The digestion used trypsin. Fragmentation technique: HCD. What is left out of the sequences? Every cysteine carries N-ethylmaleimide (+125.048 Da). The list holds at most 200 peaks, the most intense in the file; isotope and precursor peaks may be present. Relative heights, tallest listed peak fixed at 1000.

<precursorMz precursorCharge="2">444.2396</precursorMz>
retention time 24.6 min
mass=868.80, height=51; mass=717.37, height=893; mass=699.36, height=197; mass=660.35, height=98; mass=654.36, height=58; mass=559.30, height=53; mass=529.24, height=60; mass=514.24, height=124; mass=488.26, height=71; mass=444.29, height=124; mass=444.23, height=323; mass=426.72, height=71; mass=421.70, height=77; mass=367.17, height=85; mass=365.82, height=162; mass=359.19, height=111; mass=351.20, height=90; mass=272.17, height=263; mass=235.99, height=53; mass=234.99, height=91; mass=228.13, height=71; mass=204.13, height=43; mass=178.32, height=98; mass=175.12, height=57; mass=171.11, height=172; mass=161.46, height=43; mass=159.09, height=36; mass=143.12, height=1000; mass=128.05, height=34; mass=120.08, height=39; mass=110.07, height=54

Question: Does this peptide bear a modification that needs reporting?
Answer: None.

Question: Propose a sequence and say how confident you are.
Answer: GIGTAHFGK
Probability correct: 99%

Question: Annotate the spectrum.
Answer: immonium H 110.07 | immonium F 120.08 | a2 143.12 | b2 171.11 | y2 204.13 | b3 228.13 | y3 351.20 | y7 2+ 359.19 | int. GTAH 367.17 | y4 488.26 | y5 559.30 | y6 660.35 | y7-H2O 699.36 | y7 717.37